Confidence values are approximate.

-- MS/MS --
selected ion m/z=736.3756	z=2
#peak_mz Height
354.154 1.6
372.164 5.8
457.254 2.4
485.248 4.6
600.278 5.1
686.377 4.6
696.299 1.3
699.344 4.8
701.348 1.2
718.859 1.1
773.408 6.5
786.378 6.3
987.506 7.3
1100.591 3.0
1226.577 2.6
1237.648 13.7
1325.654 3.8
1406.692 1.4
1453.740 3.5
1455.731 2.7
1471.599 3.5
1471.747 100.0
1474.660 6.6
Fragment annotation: precursor 1471.747; y12 1237.648; y10 987.506; y8 773.408; b7 786.378; b3 372.164; b5 600.278; b6 699.344; y7 686.377; b4 485.248; b13 1325.654; y11 1100.591; b12 1226.577; a4 457.254; b3-18 354.154
Peptide: FSHIDVSPGSAQVK
Probability: 0.99
Not ruled out: none
Molecular formula: C65H102N18O21
Precursor error: -6.8 ppm
Cleavages seen: 8 of 13
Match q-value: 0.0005
Observed mass: 1470.737 Da
Order taken from the database: F1-S2, P8-Q12

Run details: Sample organism: Rattus norvegicus. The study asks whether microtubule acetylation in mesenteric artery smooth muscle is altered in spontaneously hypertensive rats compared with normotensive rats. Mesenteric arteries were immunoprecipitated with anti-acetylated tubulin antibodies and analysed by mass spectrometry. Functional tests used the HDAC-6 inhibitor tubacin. Recorded for this sample: material: mesenteric artery; extract: anti-acetylated tubulin immunoprecipitation, trypsin and Glu-C digest. Digestion protease: trypsin. The spectra were recorded on timsTOF Pro. Where isotope peaks gave a fragment's charge, it was converted to its singly charged m/z.